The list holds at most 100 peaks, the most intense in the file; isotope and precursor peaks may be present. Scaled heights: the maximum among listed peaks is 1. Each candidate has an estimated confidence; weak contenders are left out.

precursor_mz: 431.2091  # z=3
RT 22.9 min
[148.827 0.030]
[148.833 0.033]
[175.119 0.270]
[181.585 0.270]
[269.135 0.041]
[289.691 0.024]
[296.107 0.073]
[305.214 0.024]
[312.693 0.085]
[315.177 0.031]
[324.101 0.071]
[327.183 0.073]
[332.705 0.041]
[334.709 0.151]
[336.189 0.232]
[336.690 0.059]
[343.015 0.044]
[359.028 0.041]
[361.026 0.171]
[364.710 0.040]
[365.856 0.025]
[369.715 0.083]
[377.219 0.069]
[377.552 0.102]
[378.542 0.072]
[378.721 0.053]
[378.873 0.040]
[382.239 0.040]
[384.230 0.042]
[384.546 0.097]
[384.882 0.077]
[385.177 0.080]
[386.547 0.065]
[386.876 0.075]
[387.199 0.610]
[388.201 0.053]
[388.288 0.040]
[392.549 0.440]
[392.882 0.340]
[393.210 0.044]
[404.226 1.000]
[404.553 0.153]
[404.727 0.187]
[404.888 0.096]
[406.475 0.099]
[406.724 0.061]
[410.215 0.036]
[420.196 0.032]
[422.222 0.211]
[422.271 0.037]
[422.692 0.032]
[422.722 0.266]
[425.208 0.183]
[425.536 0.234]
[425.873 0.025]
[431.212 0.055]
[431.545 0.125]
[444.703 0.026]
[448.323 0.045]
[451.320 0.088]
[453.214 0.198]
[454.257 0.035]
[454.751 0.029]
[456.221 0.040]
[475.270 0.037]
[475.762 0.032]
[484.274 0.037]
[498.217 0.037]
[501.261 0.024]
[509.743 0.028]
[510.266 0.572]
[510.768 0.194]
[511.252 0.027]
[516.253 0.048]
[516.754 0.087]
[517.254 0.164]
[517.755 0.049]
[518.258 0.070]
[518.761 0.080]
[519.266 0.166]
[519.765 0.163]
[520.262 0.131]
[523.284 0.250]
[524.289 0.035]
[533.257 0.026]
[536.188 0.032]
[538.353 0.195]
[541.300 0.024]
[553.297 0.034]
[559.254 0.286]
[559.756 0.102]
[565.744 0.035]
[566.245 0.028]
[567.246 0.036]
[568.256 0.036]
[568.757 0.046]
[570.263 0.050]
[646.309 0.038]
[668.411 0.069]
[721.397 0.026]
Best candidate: [TMTpro]-YRNS[Phospho]PDR
Match confidence: 75%
Alternatives: something else, 25%
Peak labels:
ion	m/z
y1	175.119
cleaved tag	305.214
b2++	312.693
b3++	369.715
y3	387.199
y3 M+1	388.201
b4-H3PO4++	404.226
b4-H3PO4++ M+1	404.727
p-H2O+++	425.208
p-NH3+++	425.536
p-NH3+++ M+1	425.873
p+++	431.212
b4-NH3++	444.703
b4++	453.214
y4-H3PO4	456.221
b6-H3PO4++	510.266
b6-H3PO4++ M+1	510.768
y4-H2O	536.188
b6++	559.254
b6++ M+1	559.756
y5-H3PO4	570.263
p++	646.309
b3-NH3	721.397

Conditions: Sample from Plasmodium falciparum 3D7. Experimental condition: strain: 3D7; material: schizonts; treatment: compound 2 for 2 h then washout for 15 min; extract: phosphopeptides (SMOAC TiO2 and Fe-NTA), high pH reversed-phase fraction; tmt mix: PKG-GFP control, pkg T695A and pkg T695E lines (rapamycin treated), 3 biological x 2 technical replicates; fraction: 4. Cleaved with trypsin. Acquisition: CID on Orbitrap Eclipse.